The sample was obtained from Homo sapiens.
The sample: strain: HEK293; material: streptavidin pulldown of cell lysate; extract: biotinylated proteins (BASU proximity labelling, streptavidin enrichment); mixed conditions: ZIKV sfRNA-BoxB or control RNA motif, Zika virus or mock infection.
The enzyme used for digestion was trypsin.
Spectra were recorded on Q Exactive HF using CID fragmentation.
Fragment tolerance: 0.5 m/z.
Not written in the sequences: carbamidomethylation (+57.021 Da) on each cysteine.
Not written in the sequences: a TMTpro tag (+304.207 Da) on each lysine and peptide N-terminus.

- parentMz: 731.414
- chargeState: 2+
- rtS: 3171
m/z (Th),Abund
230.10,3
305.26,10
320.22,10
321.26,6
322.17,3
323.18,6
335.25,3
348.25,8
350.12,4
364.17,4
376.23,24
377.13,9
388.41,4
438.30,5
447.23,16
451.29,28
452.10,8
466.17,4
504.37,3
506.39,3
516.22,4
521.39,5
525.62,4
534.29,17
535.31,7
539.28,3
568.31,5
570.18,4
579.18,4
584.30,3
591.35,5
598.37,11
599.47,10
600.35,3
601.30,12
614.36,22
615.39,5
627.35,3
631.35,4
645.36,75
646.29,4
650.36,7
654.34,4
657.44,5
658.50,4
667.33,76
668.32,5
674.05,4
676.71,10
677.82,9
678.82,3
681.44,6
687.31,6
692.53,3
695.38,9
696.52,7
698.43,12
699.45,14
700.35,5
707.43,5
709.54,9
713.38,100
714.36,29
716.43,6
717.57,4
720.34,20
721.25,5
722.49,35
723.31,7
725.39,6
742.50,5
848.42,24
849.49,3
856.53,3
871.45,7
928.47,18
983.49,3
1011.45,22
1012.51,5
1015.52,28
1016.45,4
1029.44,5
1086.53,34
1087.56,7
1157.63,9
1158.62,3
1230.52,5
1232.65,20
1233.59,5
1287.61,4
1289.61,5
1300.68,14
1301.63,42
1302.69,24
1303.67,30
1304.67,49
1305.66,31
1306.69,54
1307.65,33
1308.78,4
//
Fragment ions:
a1: 348.25
b1: 376.23
b1 iso1: 377.13
b2: 447.23
y1: 451.29
y1 iso1: 452.10
a3: 506.39
b3-H2O: 516.22
b3: 534.29
b3 iso1: 535.31
b4: 591.35
y2: 614.36
y2 iso1: 615.39
b5: 720.34
b5 iso1: 721.25
precursor-H2O^2: 722.49
y3-NH3: 725.39
y3: 742.50
b6: 848.42
b6 iso1: 849.49
y4: 871.45
y5: 928.47
a7: 983.49
b7: 1011.45
b7 iso1: 1012.51
y6: 1015.52
y6 iso1: 1016.45
y7: 1086.53
y7 iso1: 1087.56
Best hit: AASGEQYK - 99%
Theoretical neutral mass: 1460.8120 Da
Matched intensity: 30%
Backbone bonds with an ion: 7 of 7
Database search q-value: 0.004
Protein match: Oxysterol-binding protein-related protein 11 (OSBPL11, Q9BXB4)
Taxon: Homo sapiens
Measured neutral mass: 1460.813 Da
Termini: one end was not made by the enzyme
Order taken from the database: none